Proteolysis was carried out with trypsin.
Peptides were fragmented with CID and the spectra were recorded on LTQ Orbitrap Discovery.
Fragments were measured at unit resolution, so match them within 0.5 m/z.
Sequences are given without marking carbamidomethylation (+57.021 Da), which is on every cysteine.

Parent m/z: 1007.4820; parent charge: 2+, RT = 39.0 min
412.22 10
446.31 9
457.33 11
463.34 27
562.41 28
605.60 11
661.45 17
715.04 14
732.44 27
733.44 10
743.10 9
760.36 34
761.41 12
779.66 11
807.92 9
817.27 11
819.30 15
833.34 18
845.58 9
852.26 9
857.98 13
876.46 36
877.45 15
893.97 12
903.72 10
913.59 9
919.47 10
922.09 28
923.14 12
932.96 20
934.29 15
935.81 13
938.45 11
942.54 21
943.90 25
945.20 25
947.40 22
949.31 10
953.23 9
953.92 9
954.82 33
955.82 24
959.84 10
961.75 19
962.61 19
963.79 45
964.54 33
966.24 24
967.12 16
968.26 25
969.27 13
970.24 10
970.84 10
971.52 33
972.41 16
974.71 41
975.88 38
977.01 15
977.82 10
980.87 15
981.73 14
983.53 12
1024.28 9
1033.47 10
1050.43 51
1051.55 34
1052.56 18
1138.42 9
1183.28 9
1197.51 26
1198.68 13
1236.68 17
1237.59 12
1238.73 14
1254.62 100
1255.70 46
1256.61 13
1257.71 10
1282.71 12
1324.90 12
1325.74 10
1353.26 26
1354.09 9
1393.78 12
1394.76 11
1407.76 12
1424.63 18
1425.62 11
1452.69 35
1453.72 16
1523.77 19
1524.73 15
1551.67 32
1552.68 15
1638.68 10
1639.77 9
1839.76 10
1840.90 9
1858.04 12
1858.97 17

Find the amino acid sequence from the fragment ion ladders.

The precursor at m/z 1007.4820, charge 2+, has a neutral mass of 2012.949 Da.

Starting from water plus a proton (19.018), the y series reads from the C-terminus:
y? 463.34: +444.32 = a stretch of undetermined residues
y? 562.41: +99.07 = V
y? 661.45: +99.04 = V
y? 732.44: +70.99 = A
y? 819.30: +86.86 = S
y? 876.46: +57.16 = G
y? 963.79: +87.33 = S
y? 1050.43: +86.64 = S
y? 1197.51: +147.08 = F
y? 1254.62: +57.11 = G
Last y ion to MH+: 759.34 = a stretch of undetermined residues

b ions in order from the N-terminus, measured from a proton (1.007):
b? 457.33: +456.32 = a stretch of undetermined residues
b? 760.36: +303.03 = tentatively F + R, or M(+15.99) + R, order unknown
b? 817.27: +56.91 = G
b? 1138.42: +321.15 = a stretch of undetermined residues
b? 1282.71: +144.29 = tentatively G + S, order unknown
b? 1452.69: +169.98 = tentatively A + V, or G + L/I, order unknown
b? 1551.67: +98.98 = V
b? 1638.68: +87.01 = S
b? 1839.76: +201.08 = tentatively N + S, order unknown
What remains between the final b ion and the whole peptide (MH+, less water)? 156.19 = R

The steps fix (456.32 Da)(303.03 Da)GFSSGSAVVS(201.08 Da)R, where a mass stands for residues that they leave open.

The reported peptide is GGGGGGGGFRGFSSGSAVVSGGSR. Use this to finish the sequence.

GGGGGGGG weighs 456.172, for the gap of 456.32.
FR weighs 303.170, for the gap of 303.03.
GGS weighs 201.075, for the gap of 201.08.
Peptide mass: 2012.941 Da (calculated).

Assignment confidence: high
Fragment assignments:
y5 463.34
y6 562.41
y7 661.45
y8 732.44
y9 819.30
y10 876.46
y11 963.79
y12 1050.43
y13 1197.51
y14 1254.62
y16^2 779.66
y17^2 807.92
y21^2 922.09
b8 457.33
b10 760.36
b11 817.27
b14 1138.42
b16 1282.71
b18 1452.69
b19 1551.67
b20 1638.68
b23 1839.76
y5-NH3 446.31
b12-NH3 947.40
b13-H2O or y12-NH3 1033.47
y8+i 733.44
b10+i 761.41
y10+i 877.45
y13+i 1198.68
y14+i 1255.70
b18+i 1453.72
b19+i 1552.68
b20+i 1639.77
b23+i 1840.90